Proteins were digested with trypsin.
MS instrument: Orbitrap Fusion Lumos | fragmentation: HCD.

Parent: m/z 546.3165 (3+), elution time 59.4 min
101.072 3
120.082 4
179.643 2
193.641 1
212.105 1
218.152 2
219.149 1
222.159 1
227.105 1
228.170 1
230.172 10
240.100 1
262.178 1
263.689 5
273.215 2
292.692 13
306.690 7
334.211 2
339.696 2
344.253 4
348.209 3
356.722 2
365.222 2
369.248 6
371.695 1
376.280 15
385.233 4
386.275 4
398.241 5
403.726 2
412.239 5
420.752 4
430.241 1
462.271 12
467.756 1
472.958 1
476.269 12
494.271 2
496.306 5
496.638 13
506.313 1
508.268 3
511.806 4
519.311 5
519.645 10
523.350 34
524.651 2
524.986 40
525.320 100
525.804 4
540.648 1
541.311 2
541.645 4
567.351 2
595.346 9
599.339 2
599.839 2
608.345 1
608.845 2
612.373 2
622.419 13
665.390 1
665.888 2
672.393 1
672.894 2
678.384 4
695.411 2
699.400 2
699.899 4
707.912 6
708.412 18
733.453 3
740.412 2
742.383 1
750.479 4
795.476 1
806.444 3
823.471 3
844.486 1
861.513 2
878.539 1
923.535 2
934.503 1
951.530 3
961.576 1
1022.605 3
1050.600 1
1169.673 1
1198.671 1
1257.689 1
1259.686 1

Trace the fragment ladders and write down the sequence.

The precursor m/z of 546.3165 at charge 3+ translates to a neutral mass of 1635.928 Da.

Start at 19.018 (water plus a proton) and follow the y series from the C-terminus:
y1 376.280: +357.262 = K(+229.16)
y2 523.350: +147.070 = F
y3 622.419: +99.069 = V
y4 750.479: +128.060 = Q
y5 878.539: +128.060 = Q
Interval from the last y ion to the full peptide (MH+): 758.40 = an unread stretch

b ions in order from the N-terminus, measured from a proton (1.007):
b1 386.275: +385.268 = R with the terminal +229.16
b3 612.373: +226.098 = a gap consistent with E + P

From b 612.373, y 878.539 and the neutral mass: 147.03 = M(+15.99)

What the steps support is [TMT6plex]-R[226.098 Da]M[Oxidation]QQVFK[TMT6plex]; they leave the rest open.

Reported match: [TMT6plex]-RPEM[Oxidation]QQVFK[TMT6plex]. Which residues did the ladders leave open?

226.098 Da is PE, whose residues add up to 226.095.
Total: 1635.917 Da calculated, 1635.928 Da from the precursor.

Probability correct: 99%
Fragment ions:
101.072,imm(Q)
120.082,imm(F)
193.641,b1²⁺
230.172,cleaved tag
262.178,y2²⁺
306.690,b3²⁺
371.695,b4-NH3²⁺
376.280,y1
386.275,b1
508.268,b6²⁺
523.350,y2
524.986,p-CH4SO³⁺
540.648,p-NH3³⁺
595.346,b3-NH3
612.373,b3
622.419,y3
695.411,b4-CH4SO
733.453,y4-NH3
742.383,b4-NH3
750.479,y4
823.471,b5-CH4SO
861.513,y5-NH3
878.539,y5
951.530,b6-CH4SO
961.576,y6-CH4SO
1050.600,b7-CH4SO